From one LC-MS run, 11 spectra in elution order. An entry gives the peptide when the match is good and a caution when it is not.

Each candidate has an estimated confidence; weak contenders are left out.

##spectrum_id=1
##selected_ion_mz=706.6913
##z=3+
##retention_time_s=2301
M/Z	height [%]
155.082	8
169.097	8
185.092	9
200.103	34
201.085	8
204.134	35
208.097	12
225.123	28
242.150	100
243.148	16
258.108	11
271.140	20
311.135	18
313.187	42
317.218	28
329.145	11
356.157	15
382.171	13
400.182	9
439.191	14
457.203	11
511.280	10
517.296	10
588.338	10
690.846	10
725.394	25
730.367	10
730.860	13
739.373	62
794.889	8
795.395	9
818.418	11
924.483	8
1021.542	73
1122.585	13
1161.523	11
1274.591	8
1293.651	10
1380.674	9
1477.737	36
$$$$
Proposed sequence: unidentified

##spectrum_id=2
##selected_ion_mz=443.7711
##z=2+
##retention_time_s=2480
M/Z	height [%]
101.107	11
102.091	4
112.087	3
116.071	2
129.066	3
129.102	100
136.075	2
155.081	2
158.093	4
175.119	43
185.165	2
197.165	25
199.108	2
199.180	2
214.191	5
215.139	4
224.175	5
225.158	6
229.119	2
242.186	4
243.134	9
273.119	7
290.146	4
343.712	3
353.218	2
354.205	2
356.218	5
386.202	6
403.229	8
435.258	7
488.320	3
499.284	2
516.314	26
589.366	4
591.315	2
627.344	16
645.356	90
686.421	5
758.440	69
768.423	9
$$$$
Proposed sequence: KIELLDR
Probability: 99%
Mods: none
Order not shown by the fragments: none
Peak assignments: a1 = 101.11, immonium R-NH3 = 112.09, y1-NH3 = 158.09, y1 = 175.12, a2 = 214.19, int IE-CO = 215.14, b2-H2O = 224.18, b2-NH3 = 225.16, int LD = 229.12, b2 = 242.19, int IE = 243.13, y2-NH3 = 273.12, y2 = 290.15, b3-H2O = 353.22, b3-NH3 = 354.21, int IEL = 356.22, y3-NH3 = 386.20, y3 = 403.23, parent-NH3²⁺ = 435.26, y4-NH3 = 499.28, y4 = 516.31, y5-H2O = 627.34, y5 = 645.36, y6 = 758.44

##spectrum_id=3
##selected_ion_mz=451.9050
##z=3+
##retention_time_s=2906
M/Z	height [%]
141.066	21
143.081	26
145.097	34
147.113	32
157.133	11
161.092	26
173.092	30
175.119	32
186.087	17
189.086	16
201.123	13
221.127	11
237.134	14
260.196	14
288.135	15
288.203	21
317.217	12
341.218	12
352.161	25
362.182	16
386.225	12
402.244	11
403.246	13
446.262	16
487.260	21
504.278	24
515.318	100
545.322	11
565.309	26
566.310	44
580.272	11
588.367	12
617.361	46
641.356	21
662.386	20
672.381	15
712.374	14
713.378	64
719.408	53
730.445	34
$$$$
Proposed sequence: VHDVEQTVDALK
Probability: 90%
Mods: none
Order not shown by the fragments: V1-H2, V4-E5, Q6-T7, D9-A10
Peak assignments: y1 = 147.11, b2 = 237.13, y2 = 260.20, b3 = 352.16, y4 = 446.26, y5 = 545.32, b5 = 580.27
Likely also present: GGAGFPTGLK [z=2] - b3 = 186.09, y3 = 317.22, y5 = 515.32, y6 = 662.39, y7 = 719.41

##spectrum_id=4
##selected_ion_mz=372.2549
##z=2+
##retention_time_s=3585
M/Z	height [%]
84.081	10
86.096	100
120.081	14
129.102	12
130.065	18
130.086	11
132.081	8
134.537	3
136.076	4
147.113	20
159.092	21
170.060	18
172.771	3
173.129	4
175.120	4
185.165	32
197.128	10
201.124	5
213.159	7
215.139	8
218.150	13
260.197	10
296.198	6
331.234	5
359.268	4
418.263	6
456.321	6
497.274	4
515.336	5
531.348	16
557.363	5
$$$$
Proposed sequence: LVISIAK
Probability: 50%
Also possible: LVLSLAK (confidence 35%); something else (confidence 15%)
Peak assignments under the best match: immonium K-NH3 = 84.08, immonium L/I = 86.10, y1-H2O = 129.10, y1-NH3 = 130.09, y1 = 147.11, a2 = 185.17, y2-NH3 = 201.12, b2 = 213.16, y2 = 218.15, y3 = 331.23, y4 = 418.26, y5 = 531.35

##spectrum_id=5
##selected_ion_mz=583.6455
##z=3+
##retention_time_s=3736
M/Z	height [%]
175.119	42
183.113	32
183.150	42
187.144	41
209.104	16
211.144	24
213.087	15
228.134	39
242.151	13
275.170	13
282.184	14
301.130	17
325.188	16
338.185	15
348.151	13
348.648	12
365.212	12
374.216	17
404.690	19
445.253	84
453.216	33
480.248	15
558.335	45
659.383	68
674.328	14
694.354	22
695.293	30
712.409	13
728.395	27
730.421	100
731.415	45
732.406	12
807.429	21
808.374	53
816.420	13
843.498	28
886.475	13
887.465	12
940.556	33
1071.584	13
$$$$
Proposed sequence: unknown

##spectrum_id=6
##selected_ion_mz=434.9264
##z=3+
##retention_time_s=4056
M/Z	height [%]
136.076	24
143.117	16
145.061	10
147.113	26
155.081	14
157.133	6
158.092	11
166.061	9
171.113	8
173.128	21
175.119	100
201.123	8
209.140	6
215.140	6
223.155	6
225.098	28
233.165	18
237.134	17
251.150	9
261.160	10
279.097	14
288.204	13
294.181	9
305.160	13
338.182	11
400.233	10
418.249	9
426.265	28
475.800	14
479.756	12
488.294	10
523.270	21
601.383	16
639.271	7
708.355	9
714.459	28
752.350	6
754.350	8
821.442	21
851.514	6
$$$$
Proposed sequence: none found

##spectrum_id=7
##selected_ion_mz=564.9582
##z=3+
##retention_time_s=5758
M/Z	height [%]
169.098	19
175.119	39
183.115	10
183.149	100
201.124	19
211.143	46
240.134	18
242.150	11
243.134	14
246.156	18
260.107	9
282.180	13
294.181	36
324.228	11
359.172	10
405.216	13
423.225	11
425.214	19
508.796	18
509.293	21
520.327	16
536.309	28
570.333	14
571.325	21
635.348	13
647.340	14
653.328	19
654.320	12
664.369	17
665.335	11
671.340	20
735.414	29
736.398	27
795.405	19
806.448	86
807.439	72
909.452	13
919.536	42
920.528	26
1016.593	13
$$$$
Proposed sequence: EKNALDLNMQLEFK
Probability: 99%
Mods: none
Order not shown by the fragments: E1-D6, F13-K14
Peak assignments: b2-H2O = 240.13, y2 = 294.18, y3-H2O = 405.22, y3 = 423.23, b4-H2O = 425.21, y4 = 536.31, y5-NH3 = 647.34, b6-H2O = 653.33, y5 = 664.37, b6 = 671.34, y6 = 795.41, y7 = 909.45

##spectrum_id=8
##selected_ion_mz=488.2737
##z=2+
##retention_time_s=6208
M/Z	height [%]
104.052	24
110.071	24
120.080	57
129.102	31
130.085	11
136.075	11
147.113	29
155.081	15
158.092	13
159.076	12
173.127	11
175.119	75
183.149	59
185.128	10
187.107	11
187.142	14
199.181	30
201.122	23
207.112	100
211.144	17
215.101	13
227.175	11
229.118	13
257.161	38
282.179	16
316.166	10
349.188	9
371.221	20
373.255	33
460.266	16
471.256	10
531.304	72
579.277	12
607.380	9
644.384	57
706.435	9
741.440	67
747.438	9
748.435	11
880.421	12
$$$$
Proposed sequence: SFPLAWVR
Probability: 90%
Mods: none
Order not shown by the fragments: S1-F2, W6-V7
Peak assignments: immonium F = 120.08, y1-NH3 = 158.09, y1 = 175.12, int PL-CO = 183.15, int LA = 185.13, a2 = 207.11, int PL = 211.14, y2-NH3 = 257.16, int PLA = 282.18, y6²⁺ = 371.22, y3 = 460.27, y4 = 531.30, y5 = 644.38, y6 = 741.44

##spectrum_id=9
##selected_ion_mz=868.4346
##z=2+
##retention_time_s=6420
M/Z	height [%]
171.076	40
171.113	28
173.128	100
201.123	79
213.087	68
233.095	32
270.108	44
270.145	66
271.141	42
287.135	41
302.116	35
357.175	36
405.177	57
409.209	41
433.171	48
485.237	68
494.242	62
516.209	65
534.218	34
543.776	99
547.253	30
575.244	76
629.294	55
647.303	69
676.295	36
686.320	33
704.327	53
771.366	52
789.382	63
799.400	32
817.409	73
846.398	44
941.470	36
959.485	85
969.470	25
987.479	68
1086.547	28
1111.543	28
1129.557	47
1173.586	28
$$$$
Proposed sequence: not identified

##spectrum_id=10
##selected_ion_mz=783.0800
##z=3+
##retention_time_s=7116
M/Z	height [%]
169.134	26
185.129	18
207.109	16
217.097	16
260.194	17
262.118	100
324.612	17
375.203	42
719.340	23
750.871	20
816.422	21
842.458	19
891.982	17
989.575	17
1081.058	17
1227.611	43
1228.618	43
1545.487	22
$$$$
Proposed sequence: FNLVEIPVAHPGNEQGAQWLK
Probability: 90%
Mods: none
Order not shown by the fragments: F1-N2, V4-I6, P7-H10, P11-W19, L20-K21
Peak assignments: y2 = 260.19, b2 = 262.12, b3 = 375.20, b14-NH3²⁺ = 750.87, y15²⁺ = 816.42, y11 = 1227.61, y11 13C = 1228.62

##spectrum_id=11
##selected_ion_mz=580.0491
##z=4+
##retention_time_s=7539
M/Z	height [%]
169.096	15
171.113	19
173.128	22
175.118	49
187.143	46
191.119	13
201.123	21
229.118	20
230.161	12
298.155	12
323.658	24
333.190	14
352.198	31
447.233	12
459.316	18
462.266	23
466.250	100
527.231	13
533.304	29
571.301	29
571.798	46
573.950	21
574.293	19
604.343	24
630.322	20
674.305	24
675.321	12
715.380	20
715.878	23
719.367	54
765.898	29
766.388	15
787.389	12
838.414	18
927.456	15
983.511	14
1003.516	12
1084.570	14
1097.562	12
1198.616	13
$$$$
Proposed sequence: GQHGFFLTGLVDRDLVDNWK
Probability: 90%
Mods: none
Order not shown by the fragments: G1-F5, G9-L10, V11-D17, W19-K20
Peak assignments: y2 = 333.19, y3 = 447.23, b5 = 527.23, y10²⁺ = 630.32, b6 = 674.31, y12²⁺ = 715.38, y12²⁺ 13C = 715.88, y13²⁺ = 765.90, b7 = 787.39, b9-H2O = 927.46

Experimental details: This sample is of Cupriavidus metallidurans CH34 origin. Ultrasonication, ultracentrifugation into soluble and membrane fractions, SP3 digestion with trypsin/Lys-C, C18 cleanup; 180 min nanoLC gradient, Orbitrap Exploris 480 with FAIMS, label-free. The peptides come from proteins digested with trypsin. MS2 spectra: HCD, acquired on Orbitrap Exploris 480.